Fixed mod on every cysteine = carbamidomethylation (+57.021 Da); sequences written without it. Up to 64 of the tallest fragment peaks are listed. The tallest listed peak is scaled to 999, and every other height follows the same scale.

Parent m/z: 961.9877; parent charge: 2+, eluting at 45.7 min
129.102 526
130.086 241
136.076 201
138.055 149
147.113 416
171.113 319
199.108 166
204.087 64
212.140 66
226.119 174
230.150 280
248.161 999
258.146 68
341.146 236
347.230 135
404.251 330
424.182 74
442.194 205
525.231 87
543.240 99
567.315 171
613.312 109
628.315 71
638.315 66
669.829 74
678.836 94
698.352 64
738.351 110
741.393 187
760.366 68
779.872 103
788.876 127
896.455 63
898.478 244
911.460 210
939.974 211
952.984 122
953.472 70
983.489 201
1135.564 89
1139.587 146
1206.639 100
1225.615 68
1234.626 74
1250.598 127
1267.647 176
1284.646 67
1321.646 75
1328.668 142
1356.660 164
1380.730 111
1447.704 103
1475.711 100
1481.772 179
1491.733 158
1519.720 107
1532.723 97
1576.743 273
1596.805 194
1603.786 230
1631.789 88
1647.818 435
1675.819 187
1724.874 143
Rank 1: TPQDTIQRPTSMYGVTK, near certain
Modified residues: none
Elemental formula: C82H135N23O28S
Theoretical neutral mass: 1921.9568 Da
Explained intensity: 80%
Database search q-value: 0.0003
Taxon: Treponema denticola
Explained peaks:
129.102 526 "y1-H2O"
130.086 241 "y1-NH3"
136.076 201 "immonium Y"
138.055 149 "?"
147.113 416 "y1"
171.113 319 "a2"
199.108 166 "b2"
204.087 64 "?"
212.140 66 "?"
226.119 174 "PQ internal"
230.150 280 "y2-H2O"
248.161 999 "y2"
258.146 68 "GVT internal"
341.146 236 "PQD internal"
347.230 135 "y3"
404.251 330 "y4"
424.182 74 "b4-H2O"
442.194 205 "b4"
525.231 87 "b5-H2O"
543.240 99 "b5"
567.315 171 "y5"
613.312 109 "b11^2"
628.315 71 "?"
638.315 66 "b6-H2O"
669.829 74 "b12-H2O^2"
678.836 94 "b12^2"
698.352 64 "y6"
738.351 110 "?"
741.393 187 "y13^2"
760.366 68 "b13^2"
779.872 103 "b14-H2O^2"
788.876 127 "b14^2"
896.455 63 "?"
898.478 244 "?"
911.460 210 "y16^2"
939.974 211 "?"
952.984 122 "precursor-H2O^2"
953.472 70 "precursor-NH3^2"
983.489 201 "y9"
1135.564 89 "?"
1139.587 146 "y10"
1206.639 100 "?"
1225.615 68 "b11"
1234.626 74 "?"
1250.598 127 "?"
1267.647 176 "y11"
1284.646 67 "?"
1321.646 75 "?"
1328.668 142 "a12"
1356.660 164 "b12"
1380.730 111 "y12"
1447.704 103 "?"
1475.711 100 "?"
1481.772 179 "y13"
1491.733 158 "a13"
1519.720 107 "b13"
1532.723 97 "?"
1576.743 273 "b14"
1596.805 194 "y14"
1603.786 230 "?"
1631.789 88 "?"
1647.818 435 "a15"
1675.819 187 "b15"
1724.874 143 "y15"

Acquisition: The material is from Treponema denticola ATCC 35405. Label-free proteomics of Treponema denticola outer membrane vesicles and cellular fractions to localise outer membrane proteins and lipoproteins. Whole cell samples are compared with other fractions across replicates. Conditions of this sample: strain: ATCC 35405. Proteins were cut into peptides with trypsin. The instrument was Q Exactive, and the fragmentation method was HCD.